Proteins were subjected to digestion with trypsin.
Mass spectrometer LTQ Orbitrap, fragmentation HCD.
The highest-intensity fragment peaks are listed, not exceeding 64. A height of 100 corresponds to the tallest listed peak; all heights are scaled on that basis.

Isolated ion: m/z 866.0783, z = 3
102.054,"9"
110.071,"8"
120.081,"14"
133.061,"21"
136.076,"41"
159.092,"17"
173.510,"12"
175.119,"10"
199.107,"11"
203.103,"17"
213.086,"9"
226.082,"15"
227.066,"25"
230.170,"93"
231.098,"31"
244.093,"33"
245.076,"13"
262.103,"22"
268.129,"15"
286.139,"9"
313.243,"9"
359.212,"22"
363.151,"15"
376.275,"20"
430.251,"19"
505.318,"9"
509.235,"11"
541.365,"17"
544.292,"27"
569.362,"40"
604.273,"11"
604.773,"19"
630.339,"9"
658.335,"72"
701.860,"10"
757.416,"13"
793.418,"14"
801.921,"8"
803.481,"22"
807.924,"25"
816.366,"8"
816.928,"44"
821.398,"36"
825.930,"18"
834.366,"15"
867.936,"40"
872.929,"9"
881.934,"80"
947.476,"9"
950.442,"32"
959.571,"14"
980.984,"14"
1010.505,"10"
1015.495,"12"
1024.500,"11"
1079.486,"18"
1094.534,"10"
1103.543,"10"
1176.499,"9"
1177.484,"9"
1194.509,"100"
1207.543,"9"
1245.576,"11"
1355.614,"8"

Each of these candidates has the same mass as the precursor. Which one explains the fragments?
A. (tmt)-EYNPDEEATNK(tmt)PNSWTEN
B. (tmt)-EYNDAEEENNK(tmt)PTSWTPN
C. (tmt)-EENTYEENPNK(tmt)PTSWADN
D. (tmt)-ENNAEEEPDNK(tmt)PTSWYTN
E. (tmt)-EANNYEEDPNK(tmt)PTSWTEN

Candidate E.

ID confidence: very high
Peak assignments: {"133.061": "y(1)", "262.103": "y(2)", "363.151": "y(3)", "834.366": "y(7)", "701.860": "y(10)²⁺", "359.212": "b(1)", "430.251": "b(2)", "544.292": "b(3)", "658.335": "b(4)", "821.398": "b(5)", "950.442": "b(6)", "1079.486": "b(7)", "1194.509": "b(8)", "881.934": "b(11)²⁺", "980.984": "b(13)²⁺", "1024.500": "b(14)²⁺", "244.093": "y(2)-H2O", "245.076": "y(2)-NH3", "1176.499": "b(8)-H2O", "1177.484": "b(8)-NH3", "872.929": "b(11)-H2O²⁺", "1015.495": "b(14)-H2O²⁺", "630.339": "a(4)", "199.107": "int PT", "203.103": "int TE-CO", "213.086": "int DP", "231.098": "int TE", "268.129": "int PTS-H2O", "286.139": "int PTS", "569.362": "int PNK(tmt)", "102.054": "immonium E", "136.076": "immonium Y", "159.092": "immonium W", "230.170": "tag ion"}